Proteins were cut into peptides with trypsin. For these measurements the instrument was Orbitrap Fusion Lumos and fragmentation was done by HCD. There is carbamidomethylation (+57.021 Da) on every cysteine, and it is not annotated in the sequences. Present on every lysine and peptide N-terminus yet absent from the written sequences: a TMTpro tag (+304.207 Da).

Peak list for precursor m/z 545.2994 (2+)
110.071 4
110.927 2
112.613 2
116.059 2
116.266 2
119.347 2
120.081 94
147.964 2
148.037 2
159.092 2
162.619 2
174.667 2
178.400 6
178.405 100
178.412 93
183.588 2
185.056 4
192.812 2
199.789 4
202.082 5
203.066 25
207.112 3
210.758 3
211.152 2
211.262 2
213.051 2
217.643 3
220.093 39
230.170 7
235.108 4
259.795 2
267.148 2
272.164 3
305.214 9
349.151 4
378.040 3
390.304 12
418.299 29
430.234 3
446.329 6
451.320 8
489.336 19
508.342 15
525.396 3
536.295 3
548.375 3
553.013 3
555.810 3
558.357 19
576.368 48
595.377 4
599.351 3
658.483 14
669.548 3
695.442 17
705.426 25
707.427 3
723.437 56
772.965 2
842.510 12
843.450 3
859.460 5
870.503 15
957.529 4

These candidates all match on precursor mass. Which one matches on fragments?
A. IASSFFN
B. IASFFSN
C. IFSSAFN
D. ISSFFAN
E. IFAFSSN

(B)
How many b and y ions match? 4 for A, 7 for B, 2 for C, 2 for D and 4 for E.

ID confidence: 98%
Labelled peaks: F immonium = 120.081; b4 = 723.437; b3 = 576.368; y2 = 220.093; b1 = 418.299; b4-H2O = 705.426; y2-NH3 = 203.066; b2 = 489.336; b3-H2O = 558.357; a4 = 695.442; b5 = 870.503; a1 = 390.304; a5 = 842.510; tag ion = 305.214; y2-H2O = 202.082; int(SF) = 235.108; b6 = 957.529; y3-H2O = 349.151; a3 = 548.375; precursor-H2O++ = 536.295; int(SF-CO) = 207.112